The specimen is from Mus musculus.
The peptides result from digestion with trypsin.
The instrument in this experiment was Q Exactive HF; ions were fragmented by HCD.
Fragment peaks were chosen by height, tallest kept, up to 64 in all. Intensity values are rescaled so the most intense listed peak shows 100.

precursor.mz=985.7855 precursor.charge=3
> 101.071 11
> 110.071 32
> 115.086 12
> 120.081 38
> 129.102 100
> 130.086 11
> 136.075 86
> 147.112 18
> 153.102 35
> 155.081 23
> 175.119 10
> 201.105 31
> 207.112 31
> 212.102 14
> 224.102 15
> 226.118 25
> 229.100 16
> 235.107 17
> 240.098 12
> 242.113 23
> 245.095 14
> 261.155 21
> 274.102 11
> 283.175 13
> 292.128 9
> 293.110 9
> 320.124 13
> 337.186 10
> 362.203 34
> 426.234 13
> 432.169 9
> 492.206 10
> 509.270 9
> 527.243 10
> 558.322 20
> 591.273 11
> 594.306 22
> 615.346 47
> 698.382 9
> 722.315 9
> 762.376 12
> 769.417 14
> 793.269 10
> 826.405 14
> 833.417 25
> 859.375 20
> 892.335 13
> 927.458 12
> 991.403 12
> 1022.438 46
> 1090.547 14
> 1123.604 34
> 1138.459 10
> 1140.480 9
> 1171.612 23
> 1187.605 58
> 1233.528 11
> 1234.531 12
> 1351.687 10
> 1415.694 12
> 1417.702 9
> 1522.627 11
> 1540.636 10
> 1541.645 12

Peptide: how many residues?
28 amino acid residues.

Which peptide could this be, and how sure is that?
AYEQVMHYPGGYGSPMPGSLAM[+15.9949]GPVTNK 99%

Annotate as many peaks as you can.
y1+	147.112
y2+	261.155
y3+	362.203
y5+	558.322
y6+	615.346
y7+	762.376
y8+	833.417
y11+	1090.547
y12+	1187.605
y12++	594.306
y14+	1415.694
b2+	235.107
b4+	492.206
b5+	591.273
b6+	722.315
b7+	859.375
b8+	1022.438
b11+	1233.528
b14+	1540.636
y1-H2O+	129.102
y1-NH3+	130.086
y7-CH4SO+	698.382
y8-CH4SO+	769.417
y12-CH4SO+	1123.604
b14-H2O+	1522.627
a2+	207.112
int. PG	155.081
int. PM-CO	201.105
int. PGG	212.102
int. GSP-H2O	224.102
int. PM	229.100
int. GSP	242.113
int. YE	293.110
int. PGSLA	426.234
int. MHY	432.169
immonium Q	101.071
immonium H	110.071
immonium Y	136.075
b11+ isotope	1234.531
b14+ isotope	1541.645